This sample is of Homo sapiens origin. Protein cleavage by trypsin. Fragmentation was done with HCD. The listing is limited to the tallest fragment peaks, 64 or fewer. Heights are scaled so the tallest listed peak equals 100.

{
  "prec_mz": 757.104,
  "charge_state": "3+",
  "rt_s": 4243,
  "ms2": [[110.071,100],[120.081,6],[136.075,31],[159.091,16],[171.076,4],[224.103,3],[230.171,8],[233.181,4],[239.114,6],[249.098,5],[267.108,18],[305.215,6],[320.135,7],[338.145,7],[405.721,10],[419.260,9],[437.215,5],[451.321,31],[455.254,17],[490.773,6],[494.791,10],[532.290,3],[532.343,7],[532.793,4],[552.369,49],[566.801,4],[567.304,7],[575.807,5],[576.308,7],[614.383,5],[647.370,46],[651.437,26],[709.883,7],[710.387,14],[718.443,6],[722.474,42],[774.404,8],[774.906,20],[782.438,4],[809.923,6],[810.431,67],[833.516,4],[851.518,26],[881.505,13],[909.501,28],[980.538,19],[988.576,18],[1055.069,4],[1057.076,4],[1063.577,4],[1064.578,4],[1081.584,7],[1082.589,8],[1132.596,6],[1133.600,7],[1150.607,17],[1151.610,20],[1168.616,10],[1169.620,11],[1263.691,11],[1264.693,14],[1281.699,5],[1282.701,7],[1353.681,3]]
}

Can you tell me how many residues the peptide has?
Its length is 15 residues.

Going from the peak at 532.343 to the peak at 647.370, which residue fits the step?
The two peaks differ by 115.027; this matches aspartate (D), residue mass 115.027.

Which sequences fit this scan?
[+304.2071]-NLDYVATSIHEAVTK[+304.2071]
Confidence: high

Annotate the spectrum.
451.321 (y1), 552.369 (y2), 651.437 (y3), 722.474 (y4), 851.518 (y5), 988.576 (y6), 494.791 (y6²⁺), 419.260 (b1), 532.343 (b2), 647.370 (b3), 810.431 (b4), 909.501 (b5), 980.538 (b6), 1081.584 (b7), 1168.616 (b8), 1281.699 (b9), 709.883 (b10²⁺), 774.404 (b11²⁺), 809.923 (b12²⁺), 1063.577 (b7-H2O), 1150.607 (b8-H2O), 1263.691 (b9-H2O), 782.438 (a4), 881.505 (a5), 239.114 (int HE-CO), 249.098 (int HE-H2O), 267.108 (int HE), 320.135 (int HEA-H2O), 338.145 (int HEA), 437.215 (int HEAV), 110.071 (immonium H), 136.075 (immonium Y), 305.215 (whole tag), 1064.578 (b7-H2O M+1), 1082.589 (b7 M+1), 1151.610 (b8-H2O M+1), 1169.620 (b8 M+1), 1264.693 (b9-H2O M+1), 1282.701 (b9 M+1)

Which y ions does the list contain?
y1, y2, y3, y4, y5 and y6.